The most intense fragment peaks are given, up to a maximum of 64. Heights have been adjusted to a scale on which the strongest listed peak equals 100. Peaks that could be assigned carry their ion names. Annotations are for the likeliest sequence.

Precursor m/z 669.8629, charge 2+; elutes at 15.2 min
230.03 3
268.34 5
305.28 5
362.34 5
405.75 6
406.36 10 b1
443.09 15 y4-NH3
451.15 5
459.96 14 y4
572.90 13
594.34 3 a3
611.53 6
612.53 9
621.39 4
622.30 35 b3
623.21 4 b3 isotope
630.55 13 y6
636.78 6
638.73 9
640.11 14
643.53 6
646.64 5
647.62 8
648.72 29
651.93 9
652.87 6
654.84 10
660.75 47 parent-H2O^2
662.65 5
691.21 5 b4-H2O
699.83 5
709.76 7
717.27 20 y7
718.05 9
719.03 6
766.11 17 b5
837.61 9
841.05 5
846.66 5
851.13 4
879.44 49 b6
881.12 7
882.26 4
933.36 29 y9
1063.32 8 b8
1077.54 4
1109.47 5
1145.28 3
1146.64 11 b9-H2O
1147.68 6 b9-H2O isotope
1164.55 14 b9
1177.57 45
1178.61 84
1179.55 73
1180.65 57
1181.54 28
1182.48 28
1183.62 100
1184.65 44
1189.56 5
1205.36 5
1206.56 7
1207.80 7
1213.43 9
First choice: (tmtpro)-TSESGLPSTR
P(correct): 99%
Modifications: a TMTpro tag on the N-terminus
Intensity explained: 29%
Cleavages seen: 7 of 9
Protein: Coagulation factor XI (F11, Q91Y47)
Protein positions: 259-268
Organism: Mus musculus

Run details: The sample was sourced from Mus musculus. Sample conditions: material: liver; mixed channels: liver from 8 mouse strains (129S1/SvImJ, A/J, C57BL/6J, CAST/EiJ, NOD/ShiLtJ, NZO/HlLtJ, PWK/PhJ, WSB/EiJ). Digested with trypsin. Fragmentation was carried out by CID, with Orbitrap Eclipse as the instrument. The fragment scans are low resolution (about ±0.5 m/z).